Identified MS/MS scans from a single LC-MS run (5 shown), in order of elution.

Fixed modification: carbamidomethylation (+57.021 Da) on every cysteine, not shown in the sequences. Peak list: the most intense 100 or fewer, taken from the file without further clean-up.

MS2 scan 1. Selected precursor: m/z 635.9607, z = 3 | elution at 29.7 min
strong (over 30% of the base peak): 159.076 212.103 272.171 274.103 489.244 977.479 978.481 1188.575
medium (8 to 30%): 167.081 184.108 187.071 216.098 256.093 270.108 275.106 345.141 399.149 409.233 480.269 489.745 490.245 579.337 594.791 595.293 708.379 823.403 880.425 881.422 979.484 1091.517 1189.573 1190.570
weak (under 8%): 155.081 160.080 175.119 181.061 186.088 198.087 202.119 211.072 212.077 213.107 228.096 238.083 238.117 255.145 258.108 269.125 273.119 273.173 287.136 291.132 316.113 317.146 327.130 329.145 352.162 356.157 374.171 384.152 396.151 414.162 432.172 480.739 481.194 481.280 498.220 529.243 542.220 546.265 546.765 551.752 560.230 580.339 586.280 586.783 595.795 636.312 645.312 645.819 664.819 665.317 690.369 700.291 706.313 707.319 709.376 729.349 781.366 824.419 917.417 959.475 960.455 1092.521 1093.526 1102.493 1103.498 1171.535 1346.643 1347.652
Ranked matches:
1. SADASQGTPNPGDEVAHPR [confident]
Chemical formula: C77H120N26O31; Monoisotopic mass: 1904.8613 Da; Source protein: tRNA (guanine-N(7)-)-methyltransferase (trmB, Q1LJU9)
Fragment ions:
ion	m/z
internal PG	155.081
b(2)	159.076
b(2) isotope	160.080
y(1)	175.119
internal PN-CO	184.108
internal QG	186.088
internal AD	187.071
internal SQ-H2O	198.087
internal PN	212.103
internal PN isotope	213.107
internal SQ	216.098
y(2)-NH3	255.145
b(3)-H2O	256.093
internal ADA	258.108
internal NPG	269.125
internal PGD	270.108
y(2)	272.171
internal SQG	273.119
y(2) isotope	273.173
b(3)	274.103
b(3) isotope	275.106
internal ASQ	287.136
a(4)	317.146
b(4)-H2O	327.130
b(4)	345.141
internal NPGD	384.152
internal PGDE	399.149
y(3)	409.233
b(5)-H2O	414.162
b(5)	432.172
y(4)	480.269
y(9)++	489.244
y(9)++ isotope	489.745
y(9)++ 2nd isotope	490.245
internal PGDEV	498.220
b(6)-H2O	542.220
y(10)++	546.265
y(10)++ isotope	546.765
b(6)	560.230
y(5)	579.337
y(5) isotope	580.339
y(11)-NH3++	586.280
y(11)-NH3++ isotope	586.783
y(11)++	594.791
y(11)++ isotope	595.293
y(11)++ 2nd isotope	595.795
y(12)++	645.312
y(12)++ isotope	645.819
y(13)-H2O++	664.819
y(13)-NH3++	665.317
y(6)-H2O	690.369
b(8)-H2O	700.291
y(6)	708.379
y(6) isotope	709.376
y(14)-NH3++	729.349
y(15)++	781.366
y(7)	823.403
y(8)	880.425
y(8) isotope	881.422
y(9)-H2O	959.475
y(9)-NH3	960.455
y(9)	977.479
y(9) isotope	978.481
y(9) 2nd isotope	979.484
y(10)	1091.517
y(10) isotope	1092.521
y(10) 2nd isotope	1093.526
y(11)-NH3	1171.535
y(11)	1188.575
y(11) isotope	1189.573
y(11) 2nd isotope	1190.570
y(13)	1346.643
y(13) isotope	1347.652

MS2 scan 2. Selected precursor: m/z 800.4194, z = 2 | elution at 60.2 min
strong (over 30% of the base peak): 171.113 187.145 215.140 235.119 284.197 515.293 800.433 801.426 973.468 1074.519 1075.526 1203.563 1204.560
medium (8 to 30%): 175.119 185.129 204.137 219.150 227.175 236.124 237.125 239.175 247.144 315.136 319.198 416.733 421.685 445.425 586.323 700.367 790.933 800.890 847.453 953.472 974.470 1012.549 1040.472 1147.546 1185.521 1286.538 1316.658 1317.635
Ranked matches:
1. VALLETGDTNAPATAR [confident]
Chemical formula: C67H114N20O25; Monoisotopic mass: 1598.8264 Da; Source protein: PhoH family protein (Rmet_1970, Q1LLX7)
Fragment ions:
ion	m/z
b(2)	171.113
y(1)	175.119
internal AL	185.129
internal LL	227.175
b(3)	284.197
y(5)	515.293
y(6)	586.323
y(7)	700.367
y(10)	973.468
y(10) isotope	974.470
y(11)	1074.519
y(11) isotope	1075.526
y(12)	1203.563
y(12) isotope	1204.560
y(13)	1316.658

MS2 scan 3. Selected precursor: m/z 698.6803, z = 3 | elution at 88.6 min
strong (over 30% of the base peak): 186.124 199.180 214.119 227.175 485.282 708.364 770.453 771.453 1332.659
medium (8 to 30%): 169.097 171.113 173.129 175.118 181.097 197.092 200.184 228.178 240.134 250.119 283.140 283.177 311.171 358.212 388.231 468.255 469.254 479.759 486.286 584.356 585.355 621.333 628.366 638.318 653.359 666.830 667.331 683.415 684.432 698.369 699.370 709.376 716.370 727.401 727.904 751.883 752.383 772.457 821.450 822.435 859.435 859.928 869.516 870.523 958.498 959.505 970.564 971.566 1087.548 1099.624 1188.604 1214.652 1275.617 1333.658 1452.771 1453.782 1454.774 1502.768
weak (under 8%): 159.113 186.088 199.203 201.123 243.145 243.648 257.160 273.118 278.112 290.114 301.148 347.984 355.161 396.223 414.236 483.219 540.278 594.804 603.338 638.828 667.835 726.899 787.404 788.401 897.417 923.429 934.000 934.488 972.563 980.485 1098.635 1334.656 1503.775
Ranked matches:
1. VNYGSAGIGSTEHLSGELFR [confident]
Chemical formula: C91H140N26O31; Monoisotopic mass: 2093.0178 Da; Source protein: Extra-cytoplasmic solute receptor protein (bug, Q1LCI9)
Fragment ions:
ion	m/z
y(1)	175.118
a(2)	186.124
b(2)-NH3	197.092
b(2)	214.119
internal GSAG	273.118
y(5)++	311.171
y(8)++	479.759
y(10)++	594.804
y(5)	621.333
y(11)++	638.318
y(12)++	666.830
y(12)++ isotope	667.331
y(12)++ 2nd isotope	667.835
y(6)	708.364
y(14)++	751.883
y(14)++ isotope	752.383
y(15)++	787.404
y(7)	821.450
y(17)++	859.435
y(8)	958.498
y(8) isotope	959.505
y(9)	1087.548
y(10)	1188.604
y(11)	1275.617
y(12)	1332.659
y(12) isotope	1333.658
y(12) 2nd isotope	1334.656
y(14)	1502.768
y(14) isotope	1503.775

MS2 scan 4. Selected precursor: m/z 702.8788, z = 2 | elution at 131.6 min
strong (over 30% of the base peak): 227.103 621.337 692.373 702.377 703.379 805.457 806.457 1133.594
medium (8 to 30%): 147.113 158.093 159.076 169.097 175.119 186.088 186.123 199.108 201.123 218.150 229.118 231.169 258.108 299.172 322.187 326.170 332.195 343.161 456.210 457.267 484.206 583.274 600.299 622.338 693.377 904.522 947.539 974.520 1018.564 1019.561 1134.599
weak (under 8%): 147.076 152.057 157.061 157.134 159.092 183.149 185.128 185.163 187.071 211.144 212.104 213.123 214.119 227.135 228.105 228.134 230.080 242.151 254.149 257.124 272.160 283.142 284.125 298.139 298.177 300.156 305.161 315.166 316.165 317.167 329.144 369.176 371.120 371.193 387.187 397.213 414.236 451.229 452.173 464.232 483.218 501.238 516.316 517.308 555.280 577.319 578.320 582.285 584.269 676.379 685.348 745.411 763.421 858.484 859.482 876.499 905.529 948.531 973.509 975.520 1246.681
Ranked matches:
1. SALDNVIAGLEFR [confident]
Chemical formula: C62H101N17O20; Monoisotopic mass: 1403.7409 Da; Source protein: ABC-type transporter, ATPase component: NitT family (Rmet_2121, Q1LLH6)
Fragment ions:
ion	m/z
internal AL-CO	157.134
y(1)-NH3	158.093
b(2)	159.076
y(1)	175.119
internal AL	185.128
internal NV-CO	186.123
internal LD-CO	201.123
internal NV	214.119
internal LD	229.118
internal IAG	242.151
b(3)-H2O	254.149
b(3)	272.160
internal ALD	300.156
y(2)-NH3	305.161
y(2)	322.187
internal DNV	329.144
internal LDN	343.161
b(4)-H2O	369.176
internal AGLE	371.193
b(4)	387.187
y(3)	451.229
b(5)-H2O	483.218
b(5)-NH3	484.206
b(6)-H2O	582.285
b(6)-NH3	583.274
b(6)	600.299
y(5)	621.337
y(5) isotope	622.338
y(6)	692.373
y(6) isotope	693.377
y(7)	805.457
y(7) isotope	806.457
y(8)	904.522
y(8) isotope	905.529
y(9)	1018.564
y(9) isotope	1019.561
y(10)	1133.594
y(10) isotope	1134.599
y(11)	1246.681

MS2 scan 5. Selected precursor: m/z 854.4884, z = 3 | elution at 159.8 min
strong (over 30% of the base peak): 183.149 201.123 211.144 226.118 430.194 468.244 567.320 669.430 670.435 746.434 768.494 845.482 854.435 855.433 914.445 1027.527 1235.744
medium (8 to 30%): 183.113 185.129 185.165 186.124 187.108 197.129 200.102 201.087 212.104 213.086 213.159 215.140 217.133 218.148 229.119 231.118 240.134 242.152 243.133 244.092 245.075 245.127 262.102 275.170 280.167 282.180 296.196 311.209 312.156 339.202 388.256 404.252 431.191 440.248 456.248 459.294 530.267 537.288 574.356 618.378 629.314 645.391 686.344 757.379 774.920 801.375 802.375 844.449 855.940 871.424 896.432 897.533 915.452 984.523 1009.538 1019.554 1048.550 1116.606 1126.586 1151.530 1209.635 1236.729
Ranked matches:
1. LGVEGEDTLLVTVPGALEVPLALQK [confident]
Chemical formula: C116H197N27O37; Monoisotopic mass: 2560.4364 Da; Source protein: 6,7-dimethyl-8-ribityllumazine synthase (ribH, Q1LJV9)
Fragment ions:
ion	m/z
internal PGA	226.118
internal GAL	242.152
y(2)	275.170
internal PLA	282.180
internal PGAL	339.202
y(3)	388.256
b(5)	456.248
y(4)	459.294
internal PGALE	468.244
y(12)++	618.378
y(6)	669.430
y(6) isotope	670.435
y(7)	768.494
b(8)	801.375
b(8) isotope	802.375
b(9)-H2O	896.432
y(8)	897.533
b(9)	914.445
b(9) isotope	915.452
b(10)-H2O	1009.538
b(10)	1027.527
b(11)	1126.586
b(12)-H2O	1209.635
y(12)	1235.744

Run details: The sample originates from Cupriavidus metallidurans CH34. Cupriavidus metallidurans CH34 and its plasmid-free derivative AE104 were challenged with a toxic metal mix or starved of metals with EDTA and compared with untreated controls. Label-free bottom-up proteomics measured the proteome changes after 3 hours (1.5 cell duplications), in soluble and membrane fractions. The sample: medium: Tris-buffered mineral salt medium with sodium gluconate. Digestion: trypsin. Note that the data were acquired on Orbitrap Exploris 480 with HCD fragmentation.